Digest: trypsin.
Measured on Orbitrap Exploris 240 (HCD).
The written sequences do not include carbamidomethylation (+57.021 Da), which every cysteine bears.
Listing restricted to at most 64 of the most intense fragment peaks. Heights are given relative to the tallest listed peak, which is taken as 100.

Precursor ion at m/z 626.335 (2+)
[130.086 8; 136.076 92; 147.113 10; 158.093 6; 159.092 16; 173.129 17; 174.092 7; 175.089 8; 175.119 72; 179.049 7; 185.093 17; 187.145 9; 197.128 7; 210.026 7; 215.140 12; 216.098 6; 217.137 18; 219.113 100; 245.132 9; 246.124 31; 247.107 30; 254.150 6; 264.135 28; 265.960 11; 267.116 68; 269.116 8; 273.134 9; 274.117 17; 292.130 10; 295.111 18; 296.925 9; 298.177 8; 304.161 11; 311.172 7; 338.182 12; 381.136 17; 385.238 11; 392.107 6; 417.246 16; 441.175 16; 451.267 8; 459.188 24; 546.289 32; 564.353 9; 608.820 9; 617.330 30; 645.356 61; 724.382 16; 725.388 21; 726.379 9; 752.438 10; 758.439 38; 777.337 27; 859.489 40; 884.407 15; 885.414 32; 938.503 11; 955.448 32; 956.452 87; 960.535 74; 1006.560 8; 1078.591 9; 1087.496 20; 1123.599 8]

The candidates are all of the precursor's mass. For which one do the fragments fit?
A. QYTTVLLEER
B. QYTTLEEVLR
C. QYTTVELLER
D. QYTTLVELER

Final answer: D, QYTTLVELER. In terms of matched b and y ions, the counts are 8 for A, 7 for B, 8 for C and 10 for D.

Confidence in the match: almost certain, 99%
Fragment annotation: imm(Y) 136.076, y(8) 960.535, y(1) 175.119, y(5) 645.356, y(7) 859.489, y(6) 758.439, y(4) 546.289, precursor-H2O 2+ 617.330, a(2) 264.135, b(2)-H2O 274.117, y(3) 417.246, y(2) 304.161, b(2) 292.130, y(9) 1123.599, y(1)-NH3 158.093